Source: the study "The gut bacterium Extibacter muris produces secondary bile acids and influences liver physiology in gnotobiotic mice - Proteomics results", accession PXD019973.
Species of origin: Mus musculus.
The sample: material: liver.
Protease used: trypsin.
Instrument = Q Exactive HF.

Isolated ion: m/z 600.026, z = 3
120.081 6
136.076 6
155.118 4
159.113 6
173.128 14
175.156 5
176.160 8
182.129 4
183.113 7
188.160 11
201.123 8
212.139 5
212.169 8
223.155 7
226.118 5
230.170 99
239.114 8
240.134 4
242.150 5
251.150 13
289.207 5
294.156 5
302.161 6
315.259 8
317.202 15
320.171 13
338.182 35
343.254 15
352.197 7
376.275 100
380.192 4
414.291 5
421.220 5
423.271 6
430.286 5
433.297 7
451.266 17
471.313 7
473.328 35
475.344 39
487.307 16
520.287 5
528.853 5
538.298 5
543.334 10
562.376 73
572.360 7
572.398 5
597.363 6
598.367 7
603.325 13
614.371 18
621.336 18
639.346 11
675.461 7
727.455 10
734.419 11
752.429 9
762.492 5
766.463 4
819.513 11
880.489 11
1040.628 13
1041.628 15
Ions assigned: a2 at 173.13, b2-H2O at 183.11, b2 at 201.12, HL-CO internal at 223.16, tag ion at 230.17, TH internal at 239.11, LQ internal at 242.15, HL internal at 251.15, b3 at 338.18, THL internal at 352.20, y1 at 376.28, a4 at 423.27, b4 at 451.27, y2 at 475.34, b5-H2O at 520.29, b5 at 538.30, y3 at 562.38, b6-H2O at 621.34, b6 at 639.35, y4 at 675.46, b7-H2O at 734.42, b7 at 752.43, y5 at 762.49, y6 at 819.51, b8 at 880.49
Best hit: VTHLSTLQVGSLSVK[TMT6plex] (confidence 99%)
Chemical formula: C77[13C]4H141N20[15N]O24; Share of listed intensity explained: 61%; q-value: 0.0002; Protein match: Hydroxyacylglutathione hydrolase, mitochondrial (Hagh, Q99KB8); Position in protein: 138-152; Precursor neutral mass: 1797.056 Da; Order taken from the database: V1-T2